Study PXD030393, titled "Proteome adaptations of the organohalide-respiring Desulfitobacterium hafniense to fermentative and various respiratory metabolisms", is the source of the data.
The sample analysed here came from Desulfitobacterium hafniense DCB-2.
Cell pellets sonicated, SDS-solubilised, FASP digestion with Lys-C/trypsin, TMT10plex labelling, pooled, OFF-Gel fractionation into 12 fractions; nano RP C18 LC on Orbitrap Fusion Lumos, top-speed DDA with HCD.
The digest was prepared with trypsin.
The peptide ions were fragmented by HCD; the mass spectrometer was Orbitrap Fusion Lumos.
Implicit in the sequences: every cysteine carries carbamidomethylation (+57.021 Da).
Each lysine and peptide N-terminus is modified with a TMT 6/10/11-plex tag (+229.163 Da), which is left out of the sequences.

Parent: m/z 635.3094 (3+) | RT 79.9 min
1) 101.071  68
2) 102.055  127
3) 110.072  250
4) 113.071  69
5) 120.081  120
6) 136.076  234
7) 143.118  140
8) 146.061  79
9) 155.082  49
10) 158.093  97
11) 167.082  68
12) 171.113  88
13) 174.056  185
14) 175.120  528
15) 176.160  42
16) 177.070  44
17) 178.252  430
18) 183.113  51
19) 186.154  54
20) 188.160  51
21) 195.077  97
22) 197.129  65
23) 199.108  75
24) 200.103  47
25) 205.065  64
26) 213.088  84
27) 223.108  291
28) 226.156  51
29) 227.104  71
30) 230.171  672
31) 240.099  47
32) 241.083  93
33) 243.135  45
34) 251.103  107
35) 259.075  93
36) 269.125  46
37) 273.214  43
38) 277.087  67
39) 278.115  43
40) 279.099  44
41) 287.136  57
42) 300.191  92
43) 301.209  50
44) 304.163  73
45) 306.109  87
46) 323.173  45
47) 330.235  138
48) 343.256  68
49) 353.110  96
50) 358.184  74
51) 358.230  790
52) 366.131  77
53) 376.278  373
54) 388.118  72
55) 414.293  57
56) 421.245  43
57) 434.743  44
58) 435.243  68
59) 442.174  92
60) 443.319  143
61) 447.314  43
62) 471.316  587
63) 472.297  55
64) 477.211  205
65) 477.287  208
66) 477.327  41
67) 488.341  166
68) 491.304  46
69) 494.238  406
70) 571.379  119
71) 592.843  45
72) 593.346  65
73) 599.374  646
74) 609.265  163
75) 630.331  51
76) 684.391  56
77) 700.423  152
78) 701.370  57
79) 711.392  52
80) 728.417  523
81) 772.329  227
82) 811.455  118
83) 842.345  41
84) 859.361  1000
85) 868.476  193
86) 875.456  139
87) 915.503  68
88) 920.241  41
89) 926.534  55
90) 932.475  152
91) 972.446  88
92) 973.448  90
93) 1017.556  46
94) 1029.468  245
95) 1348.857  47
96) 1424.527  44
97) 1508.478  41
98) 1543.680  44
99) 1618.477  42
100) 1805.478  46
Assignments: 101.071 immonium Q; 102.055 immonium E; 136.076 immonium Y; 143.118 int. GI-CO; 158.093 y1-NH3; 171.113 int. GI; 175.120 y1; 177.070 int. M(ox)G-CO; 205.065 int. M(ox)G; 223.108 int. SY-CO; 230.171 tag ion; 251.103 int. SY; 259.075 int. EM(ox)-H2O; 277.087 int. EM(ox); 278.115 int. DW(kyn)-CO; 279.099 int. YD; 287.136 y2-NH3; 304.163 y2; 306.109 int. DW(kyn); 330.235 a1; 358.230 b1; 366.131 int. SYD; 443.319 a2; 471.316 b2; 477.211 y3-NH3; 494.238 y3; 571.379 a3; 599.374 b3; 609.265 y4; 700.423 a4; 711.392 b4-NH3; 728.417 b4; 772.329 y5; 811.455 b5-CH4SO; 859.361 y6; 868.476 b6-CH4SO; 875.456 b5; 932.475 b6; 972.446 y7; 973.448 y7+i; 1029.468 y8
ID: QLQEM(ox)GISYDW(kyn)ER
Est. probability: 0.90
Precursor error: +4.1 ppm | Cleavages seen: 12 of 12 | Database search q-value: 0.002 | Species: Desulfitobacterium hafniense | Residues the ladder does not order: none